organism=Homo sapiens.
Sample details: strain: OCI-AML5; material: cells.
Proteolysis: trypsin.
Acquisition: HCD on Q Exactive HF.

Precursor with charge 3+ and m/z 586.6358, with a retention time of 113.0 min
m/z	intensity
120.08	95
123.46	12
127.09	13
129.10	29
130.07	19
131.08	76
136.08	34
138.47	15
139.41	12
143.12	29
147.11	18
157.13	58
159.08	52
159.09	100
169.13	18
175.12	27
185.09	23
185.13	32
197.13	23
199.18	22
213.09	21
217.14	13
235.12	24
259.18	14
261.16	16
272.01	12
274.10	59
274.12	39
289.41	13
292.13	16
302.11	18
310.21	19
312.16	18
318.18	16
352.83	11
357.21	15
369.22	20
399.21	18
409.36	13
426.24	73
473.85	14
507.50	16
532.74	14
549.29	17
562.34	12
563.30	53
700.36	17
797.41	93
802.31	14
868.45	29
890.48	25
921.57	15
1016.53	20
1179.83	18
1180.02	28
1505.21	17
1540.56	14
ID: SADWLGLFAPHHGPPR
How sure: 99%
Modifications: none
Error: +3.3 ppm
Explained intensity: 52%
Bonds covered: 9 of 15
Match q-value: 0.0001
Observed mass: 1756.886 Da
Order not fixed by the main ion series: S1-A2, W4-F8
Peaks accounted for: immonium F = 120.08 | a2 = 131.08 | b2 = 159.08 | immonium W = 159.09 | y1 = 175.12 | internal PH = 235.12 | internal LF = 261.16 | b3 = 274.10 | internal DW-CO = 274.12 | internal DW = 302.11 | internal GLF = 318.18 | y3 = 369.22 | y7^2 = 399.21 | y4 = 426.24 | y5 = 563.30 | y6 = 700.36 | y7 = 797.41 | y8 = 868.45